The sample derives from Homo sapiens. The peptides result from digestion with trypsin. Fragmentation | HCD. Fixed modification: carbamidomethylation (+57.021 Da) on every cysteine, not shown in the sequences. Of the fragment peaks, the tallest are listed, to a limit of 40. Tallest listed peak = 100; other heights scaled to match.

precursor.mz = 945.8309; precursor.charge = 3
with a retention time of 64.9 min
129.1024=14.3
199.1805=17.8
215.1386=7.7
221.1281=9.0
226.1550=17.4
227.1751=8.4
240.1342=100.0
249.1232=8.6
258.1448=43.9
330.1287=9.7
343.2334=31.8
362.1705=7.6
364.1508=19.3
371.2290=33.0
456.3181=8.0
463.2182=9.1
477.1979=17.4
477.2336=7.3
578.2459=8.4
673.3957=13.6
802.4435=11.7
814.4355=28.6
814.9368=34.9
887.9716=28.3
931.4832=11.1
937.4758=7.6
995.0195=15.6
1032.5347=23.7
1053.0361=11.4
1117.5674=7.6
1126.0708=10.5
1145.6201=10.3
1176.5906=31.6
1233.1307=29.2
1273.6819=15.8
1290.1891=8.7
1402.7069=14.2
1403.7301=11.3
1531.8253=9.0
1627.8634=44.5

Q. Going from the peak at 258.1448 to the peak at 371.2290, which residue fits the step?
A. With a residue mass of 113.0841, leucine or isoleucine (L/I) matches the gap of 113.0842.

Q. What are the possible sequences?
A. {"GSLIITFDVDFPKEQLTEEAREGIK": 0.99}

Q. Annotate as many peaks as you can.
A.
129.1024,y1-H2O
199.1805,int(LI-CO)
215.1386,int(IT)
221.1281,int(TF-CO)
226.1550,int(PK)
227.1751,int(LI)
240.1342,b3-H2O
249.1232,int(TF)
258.1448,b3
330.1287,int(DVD)
343.2334,a4
362.1705,int(FDV)
364.1508,int(TFD)
371.2290,b4
463.2182,int(TFDV)
477.1979,int(FDVD)
477.2336,int(ITFD)
673.3957,y6
802.4435,y7
814.4355,y14++
814.9368,y14++ iso1
887.9716,y15++
931.4832,y8
995.0195,y17++
1032.5347,y9
1117.5674,b20++
1126.0708,y19++
1145.6201,y10
1176.5906,y20++
1233.1307,y21++
1273.6819,y11
1402.7069,y12
1627.8634,y14

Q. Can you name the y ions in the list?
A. y6, y7, y8, y9, y10, y11, y12, y14, y15, y17, y19, y20 and y21.

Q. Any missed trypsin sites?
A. The peptide has 2, after K13 and R21.